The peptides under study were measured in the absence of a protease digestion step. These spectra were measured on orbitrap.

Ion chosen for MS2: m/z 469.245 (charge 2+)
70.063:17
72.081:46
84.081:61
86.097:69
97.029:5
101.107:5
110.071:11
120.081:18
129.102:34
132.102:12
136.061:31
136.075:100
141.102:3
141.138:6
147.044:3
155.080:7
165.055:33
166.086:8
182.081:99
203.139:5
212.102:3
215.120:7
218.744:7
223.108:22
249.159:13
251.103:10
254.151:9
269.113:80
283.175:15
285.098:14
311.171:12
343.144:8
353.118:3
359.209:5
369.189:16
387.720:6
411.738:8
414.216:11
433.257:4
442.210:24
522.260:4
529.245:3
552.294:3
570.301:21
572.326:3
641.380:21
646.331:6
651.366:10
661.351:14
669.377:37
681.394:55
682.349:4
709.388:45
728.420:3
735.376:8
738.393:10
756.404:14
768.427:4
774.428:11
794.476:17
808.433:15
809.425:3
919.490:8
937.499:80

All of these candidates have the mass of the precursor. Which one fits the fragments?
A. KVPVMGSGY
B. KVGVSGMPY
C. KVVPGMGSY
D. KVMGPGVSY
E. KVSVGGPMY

Candidate D.

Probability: 99%
Peak assignments:
70.063,P immonium
72.081,V immonium
84.081,K-NH3 immonium
101.107,a1
136.075,Y immonium
182.081,y1
212.102,int GPG
251.103,y2-H2O
254.151,int PGV
269.113,y2
311.171,int GPGV
343.144,int MGPG
359.209,b3
522.260,y5
552.294,b6-H2O
570.301,b6
641.380,a7
651.366,b7-H2O
669.377,b7
738.393,b8-H2O
756.404,b8